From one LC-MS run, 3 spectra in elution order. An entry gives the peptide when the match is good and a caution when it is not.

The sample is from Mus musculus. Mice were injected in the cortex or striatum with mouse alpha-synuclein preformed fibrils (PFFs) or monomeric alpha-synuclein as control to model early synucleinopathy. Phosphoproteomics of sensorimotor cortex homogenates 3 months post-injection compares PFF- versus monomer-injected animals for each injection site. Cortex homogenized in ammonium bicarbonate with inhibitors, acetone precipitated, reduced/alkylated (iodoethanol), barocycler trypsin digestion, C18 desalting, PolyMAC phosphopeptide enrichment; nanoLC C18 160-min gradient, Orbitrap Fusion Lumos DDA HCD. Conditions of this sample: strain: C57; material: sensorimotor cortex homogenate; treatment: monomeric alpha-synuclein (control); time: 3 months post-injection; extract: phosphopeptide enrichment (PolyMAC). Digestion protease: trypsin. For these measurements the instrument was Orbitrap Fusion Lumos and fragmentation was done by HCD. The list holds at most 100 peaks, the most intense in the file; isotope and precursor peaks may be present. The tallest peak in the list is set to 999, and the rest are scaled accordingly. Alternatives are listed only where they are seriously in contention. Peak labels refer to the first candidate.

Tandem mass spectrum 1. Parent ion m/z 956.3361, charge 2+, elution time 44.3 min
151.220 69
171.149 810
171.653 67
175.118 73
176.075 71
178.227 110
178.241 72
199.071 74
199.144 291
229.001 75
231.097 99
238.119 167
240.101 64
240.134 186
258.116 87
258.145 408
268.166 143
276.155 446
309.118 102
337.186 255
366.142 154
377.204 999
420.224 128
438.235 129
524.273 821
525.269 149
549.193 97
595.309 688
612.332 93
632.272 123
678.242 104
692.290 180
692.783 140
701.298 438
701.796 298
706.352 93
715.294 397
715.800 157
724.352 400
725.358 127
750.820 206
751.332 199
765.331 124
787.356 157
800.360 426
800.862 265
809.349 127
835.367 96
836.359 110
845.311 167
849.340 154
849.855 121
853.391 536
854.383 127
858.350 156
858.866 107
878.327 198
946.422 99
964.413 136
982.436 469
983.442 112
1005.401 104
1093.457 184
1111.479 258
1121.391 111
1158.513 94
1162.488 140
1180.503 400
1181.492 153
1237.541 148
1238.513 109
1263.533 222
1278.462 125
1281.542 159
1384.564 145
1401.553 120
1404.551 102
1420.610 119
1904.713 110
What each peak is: y2+ at 276.155, y3+ at 377.204, y4+ at 524.273, y5+ at 595.309, y6+ at 724.352, y7+ at 853.391, y8+ at 982.436, y9+ at 1111.479, b2+ at 199.144, b3+ at 366.142, y2-H2O+ at 258.145, y10-H3PO4+ at 1180.503, y11-H3PO4+ at 1281.542, b3-H3PO4+ at 268.166, a2+ at 171.149, int TE at 231.097, y6+ isotope at 725.358, y8+ isotope at 983.442
Proposed peptide: VVS(+79.97)S(+79.97)TS(+79.97)EEEEAFTEK (95%)
Calculated monoisotopic mass: 1910.6513 Da
Bonds covered: 10 of 14
From protein: Oxidation resistance protein 1 (Oxr1, Q4KMM3)
Precursor neutral mass: 1910.658 Da
Stretches of unproven order: S4-S6, E14-K15

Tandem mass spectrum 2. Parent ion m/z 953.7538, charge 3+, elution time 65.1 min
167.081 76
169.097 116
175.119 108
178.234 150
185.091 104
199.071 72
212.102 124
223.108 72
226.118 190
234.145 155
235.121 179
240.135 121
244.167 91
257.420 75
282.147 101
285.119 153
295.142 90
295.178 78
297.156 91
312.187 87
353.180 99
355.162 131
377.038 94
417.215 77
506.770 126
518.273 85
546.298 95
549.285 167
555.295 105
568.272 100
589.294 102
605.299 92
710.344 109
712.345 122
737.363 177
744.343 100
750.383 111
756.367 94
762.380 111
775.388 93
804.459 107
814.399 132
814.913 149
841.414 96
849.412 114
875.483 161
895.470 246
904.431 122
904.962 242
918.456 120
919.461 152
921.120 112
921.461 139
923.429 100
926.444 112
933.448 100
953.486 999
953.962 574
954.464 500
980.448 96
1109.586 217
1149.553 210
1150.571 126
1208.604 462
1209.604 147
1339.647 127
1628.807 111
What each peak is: y1+ at 175.119, y5+ at 549.285, y6+ at 712.345, y7+ at 849.412, y11+ at 1149.553, y15++ at 737.363, y17++ at 814.399, b5+ at 589.294
Proposed peptide: LPNTYPNS(+79.97)PS(+79.97)PGPGGLGGSVHYATMAR isolated at M+1 (60%); alternatively LPNT(+79.97)YPNSPS(+79.97)PGPGGLGGSVHYATMAR isolated at M+1 (10%); alternatively LPNT(+79.97)YPNS(+79.97)PSPGPGGLGGSVHYATMAR isolated at M+1 (10%)
The peaks do not settle the modification site.
From protein: Dedicator of cytokinesis protein 7 (Dock7, Q8R1A4)
Precursor neutral mass: 2858.240 Da (M+1 peak)

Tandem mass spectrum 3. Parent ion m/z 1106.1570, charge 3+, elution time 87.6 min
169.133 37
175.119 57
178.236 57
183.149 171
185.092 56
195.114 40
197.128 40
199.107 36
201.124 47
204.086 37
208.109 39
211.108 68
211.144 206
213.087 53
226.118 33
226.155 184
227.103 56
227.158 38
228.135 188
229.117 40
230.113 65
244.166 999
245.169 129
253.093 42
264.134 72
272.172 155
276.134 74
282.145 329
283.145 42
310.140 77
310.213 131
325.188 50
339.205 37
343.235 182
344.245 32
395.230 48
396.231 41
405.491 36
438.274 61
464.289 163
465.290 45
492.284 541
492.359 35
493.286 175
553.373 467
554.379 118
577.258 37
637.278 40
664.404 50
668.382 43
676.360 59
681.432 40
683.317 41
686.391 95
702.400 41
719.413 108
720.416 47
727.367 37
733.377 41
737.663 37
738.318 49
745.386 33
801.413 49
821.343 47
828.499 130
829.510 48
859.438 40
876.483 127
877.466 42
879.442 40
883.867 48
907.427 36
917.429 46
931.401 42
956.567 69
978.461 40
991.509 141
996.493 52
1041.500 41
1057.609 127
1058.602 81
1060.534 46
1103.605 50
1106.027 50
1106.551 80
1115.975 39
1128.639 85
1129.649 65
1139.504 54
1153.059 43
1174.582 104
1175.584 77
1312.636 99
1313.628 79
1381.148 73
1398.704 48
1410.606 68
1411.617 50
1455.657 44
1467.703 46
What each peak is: y2+ at 244.166, y3+ at 343.235, y5+ at 553.373, y6+ at 681.432, y7+ at 828.499, y8+ at 956.567, y9+ at 1057.609, y10+ at 1128.639, b2+ at 228.135, b3+ at 325.188, b7+ at 719.413, b11+ at 1103.605, y2-H2O+ at 226.155, y6-NH3+ at 664.404, y16-H3PO4++ at 917.429, b2-NH3+ at 211.108, int PPS-H2O at 264.134, int PPS at 282.145, int PIV at 310.213, int QPI at 339.205, int PSPL at 395.230, int QPIV at 438.274, int PPSPL at 492.284, y2-H2O+ isotope at 227.158, y2+ isotope at 245.169, int PPSPL isotope at 493.286, y5+ isotope at 554.379, b7+ isotope at 720.416, y7+ isotope at 829.510, y10+ isotope at 1129.649
Proposed peptide: VQPPSPLPSSIDS(+79.97)NS(+79.97)S(+79.97)PEEATQFQPIVPK (30%); alternatively VQPPSPLPS(+79.97)SIDSNS(+79.97)S(+79.97)PEEATQFQPIVPK (20%); alternatively VQPPSPLPSS(+79.97)IDSNS(+79.97)S(+79.97)PEEATQFQPIVPK (15%); alternatively VQPPS(+79.97)PLPSSIDSNS(+79.97)S(+79.97)PEEATQFQPIVPK (5%)
The peaks do not settle the modification site.
Precursor neutral mass: 3315.449 Da